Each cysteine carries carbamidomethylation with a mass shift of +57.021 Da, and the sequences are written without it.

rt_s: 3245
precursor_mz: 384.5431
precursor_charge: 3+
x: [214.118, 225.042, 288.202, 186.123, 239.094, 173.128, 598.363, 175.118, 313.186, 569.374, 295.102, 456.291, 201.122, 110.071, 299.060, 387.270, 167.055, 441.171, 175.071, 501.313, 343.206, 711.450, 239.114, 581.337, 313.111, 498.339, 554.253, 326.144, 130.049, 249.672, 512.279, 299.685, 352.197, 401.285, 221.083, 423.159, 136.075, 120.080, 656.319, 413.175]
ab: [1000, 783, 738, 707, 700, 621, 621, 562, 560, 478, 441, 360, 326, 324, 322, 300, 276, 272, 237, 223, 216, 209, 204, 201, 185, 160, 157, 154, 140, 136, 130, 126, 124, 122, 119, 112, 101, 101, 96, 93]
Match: DSTHIPNVLR
Certainty: high, 99%
PTMs: none | Calculated mass: 1150.6095 Da | Mass error: -1.7 ppm | Intensity explained: 35% | Bonds covered: 6 of 9 | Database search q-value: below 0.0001 | Residues the ladder does not order: D1-H4
Fragment assignments: 175.12 y1, 288.20 y2, 387.27 y3, 501.31 y4, 598.36 y5, 299.69 y5 2+, 711.45 y6, 441.17 b4, 554.25 b5, 581.34 y5-NH3, 423.16 b4-H2O, 175.07 a2, 413.18 a4, 326.14 internal-STH, 352.20 internal-THI, 110.07 immonium H

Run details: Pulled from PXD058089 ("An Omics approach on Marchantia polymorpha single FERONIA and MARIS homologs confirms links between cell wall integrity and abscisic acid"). Source species: Marchantia polymorpha. Enzymatic digestion was performed using trypsin. Fragmentation by HCD; spectra measured on Q Exactive Plus.